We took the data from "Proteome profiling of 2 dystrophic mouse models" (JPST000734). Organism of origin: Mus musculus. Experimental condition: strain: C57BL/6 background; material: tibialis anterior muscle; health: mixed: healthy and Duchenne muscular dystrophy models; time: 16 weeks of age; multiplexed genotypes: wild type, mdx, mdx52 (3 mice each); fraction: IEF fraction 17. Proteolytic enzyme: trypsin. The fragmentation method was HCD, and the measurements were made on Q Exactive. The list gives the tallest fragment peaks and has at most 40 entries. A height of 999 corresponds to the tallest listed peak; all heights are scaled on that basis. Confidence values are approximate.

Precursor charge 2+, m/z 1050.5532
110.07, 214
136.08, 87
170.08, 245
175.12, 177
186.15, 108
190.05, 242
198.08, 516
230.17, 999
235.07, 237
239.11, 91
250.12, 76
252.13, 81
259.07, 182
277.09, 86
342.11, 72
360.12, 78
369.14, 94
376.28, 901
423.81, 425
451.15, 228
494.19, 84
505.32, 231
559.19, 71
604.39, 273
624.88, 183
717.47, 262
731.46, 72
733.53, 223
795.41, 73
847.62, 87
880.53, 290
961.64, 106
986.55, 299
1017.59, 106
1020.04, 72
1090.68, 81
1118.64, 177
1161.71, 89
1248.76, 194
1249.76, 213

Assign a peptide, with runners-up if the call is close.
1) [Acetyl]-M[Oxidation]SM[Oxidation]TDVLSAEDIK[TMT6plex]K[TMT6plex]	99%

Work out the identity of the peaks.
190.05 (b1) | 230.17 (whole tag) | 259.07 (b2-H2O) | 277.09 (b2) | 360.12 (b3-CH4SO) | 376.28 (y1) | 451.15 (int. SM[Oxidation]TD) | 624.88 (y7^2) | 733.53 (y2) | 961.64 (y4) | 1090.68 (y5) | 1248.76 (y7) | 1249.76 (y7 13C)

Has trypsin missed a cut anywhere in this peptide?
1 left uncut: after K13.

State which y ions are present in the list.
y1, y2, y4, y5 and y7.

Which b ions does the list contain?
b1 and b2.

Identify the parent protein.
Parvalbumin alpha (Pvalb, P32848), residues 1 to 14.